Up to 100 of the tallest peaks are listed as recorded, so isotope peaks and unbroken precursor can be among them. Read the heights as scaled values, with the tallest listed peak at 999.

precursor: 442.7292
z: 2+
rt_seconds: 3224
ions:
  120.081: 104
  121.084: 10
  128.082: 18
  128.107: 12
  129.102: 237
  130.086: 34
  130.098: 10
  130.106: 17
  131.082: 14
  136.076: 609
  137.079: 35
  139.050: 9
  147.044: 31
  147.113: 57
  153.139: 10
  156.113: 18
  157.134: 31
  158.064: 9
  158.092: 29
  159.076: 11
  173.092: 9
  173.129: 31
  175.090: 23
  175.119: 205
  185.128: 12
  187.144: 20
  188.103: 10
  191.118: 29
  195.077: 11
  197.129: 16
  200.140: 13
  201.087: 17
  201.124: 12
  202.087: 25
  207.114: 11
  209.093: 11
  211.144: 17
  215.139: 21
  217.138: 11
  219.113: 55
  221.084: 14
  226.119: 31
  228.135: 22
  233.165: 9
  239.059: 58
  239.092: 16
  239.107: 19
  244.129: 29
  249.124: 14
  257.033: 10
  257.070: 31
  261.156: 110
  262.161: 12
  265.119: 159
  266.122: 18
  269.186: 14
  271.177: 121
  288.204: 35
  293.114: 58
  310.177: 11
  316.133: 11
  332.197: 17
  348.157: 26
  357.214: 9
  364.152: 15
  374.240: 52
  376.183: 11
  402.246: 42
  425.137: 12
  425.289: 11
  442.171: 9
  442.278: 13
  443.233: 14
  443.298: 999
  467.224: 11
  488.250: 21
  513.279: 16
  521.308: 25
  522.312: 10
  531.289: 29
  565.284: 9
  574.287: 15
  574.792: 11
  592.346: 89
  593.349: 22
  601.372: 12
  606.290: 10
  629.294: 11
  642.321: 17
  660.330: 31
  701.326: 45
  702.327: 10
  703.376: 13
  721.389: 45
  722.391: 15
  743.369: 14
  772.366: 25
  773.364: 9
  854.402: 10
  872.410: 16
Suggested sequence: YEAFLNK (prob. 99%)
Modifications: none
Formula: C42H61N9O12
Bonds covered: 6 of 6
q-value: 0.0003
Protein match: Serine/threonine-protein kinase TBK1 (TBK1, Q9UHD2)
Precursor neutral mass: 883.444 Da
Order taken from the database: none
Peak identities:
147.113: y1
261.156: y2
374.240: y3
521.308: y4
592.346: y5
721.389: y6
293.114: b2
364.152: b3
129.102: y1-H2O
130.086: y1-NH3
244.129: y2-NH3
357.214: y3-NH3
703.376: y6-H2O
606.290: b5-H2O
265.119: a2
173.092: int. EA-CO
191.118: int. AF-CO
200.140: int. LN-CO
201.087: int. EA
219.113: int. AF
228.135: int. LN
332.197: int. AFL
348.157: int. EAF
120.081: imm F
136.076: imm Y
121.084: imm F+i
130.106: y1-H2O+i
137.079: imm Y+i
262.161: y2+i
266.122: a2+i
522.312: y4+i
593.349: y5+i
722.391: y6+i

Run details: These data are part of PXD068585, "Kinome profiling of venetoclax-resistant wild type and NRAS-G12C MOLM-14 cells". This one is from Homo sapiens. The study asks how acute myeloid leukemia cells become resistant to venetoclax and gilteritinib, with RAS pathway stimulation as the suspected cause. Kinome profiling by multiplexed kinase inhibitor bead enrichment compared MOLM-14 cells with wild type or G12C-mutant NRAS, either treatment-naive or venetoclax resistant. Conditions of this sample: strain: MOLM-14; material: cells; genotype: NRAS G12C; extract: multiplexed kinase inhibitor bead enrichment. The digest was prepared with trypsin. Spectra were recorded on Q Exactive HF using HCD fragmentation.